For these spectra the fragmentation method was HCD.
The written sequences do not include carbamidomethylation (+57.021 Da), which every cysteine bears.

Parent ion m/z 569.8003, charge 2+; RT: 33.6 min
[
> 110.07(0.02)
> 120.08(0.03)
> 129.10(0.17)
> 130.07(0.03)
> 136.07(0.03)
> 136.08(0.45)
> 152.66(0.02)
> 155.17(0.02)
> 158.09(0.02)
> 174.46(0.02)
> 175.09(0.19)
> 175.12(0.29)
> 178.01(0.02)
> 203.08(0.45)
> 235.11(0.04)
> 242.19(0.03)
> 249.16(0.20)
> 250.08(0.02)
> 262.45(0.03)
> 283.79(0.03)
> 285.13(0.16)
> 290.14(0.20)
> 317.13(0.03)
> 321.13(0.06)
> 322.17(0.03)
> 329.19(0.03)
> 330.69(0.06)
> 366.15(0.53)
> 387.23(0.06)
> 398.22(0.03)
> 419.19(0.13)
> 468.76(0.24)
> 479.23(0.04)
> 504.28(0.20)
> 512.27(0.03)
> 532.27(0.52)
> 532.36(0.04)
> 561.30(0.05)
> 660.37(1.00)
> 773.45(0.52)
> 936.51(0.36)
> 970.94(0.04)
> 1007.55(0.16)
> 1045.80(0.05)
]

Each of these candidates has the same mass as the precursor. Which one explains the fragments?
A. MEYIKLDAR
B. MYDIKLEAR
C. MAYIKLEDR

Answer: C
Matching b and y ions: 3 for A, 3 for B and 15 for C.

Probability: 0.99
Matched peaks:
136.08	immonium Y
158.09	y1-NH3
175.09	a2
175.12	y1
203.08	b2
235.11	int(AY)
242.19	int(IK)
290.14	y2
322.17	y5-NH3++
330.69	y5++
366.15	b3
387.23	y6++
419.19	y3
468.76	y7++
479.23	b4
504.28	y8++
532.27	y4
660.37	y5
773.45	y6
936.51	y7
1007.55	y8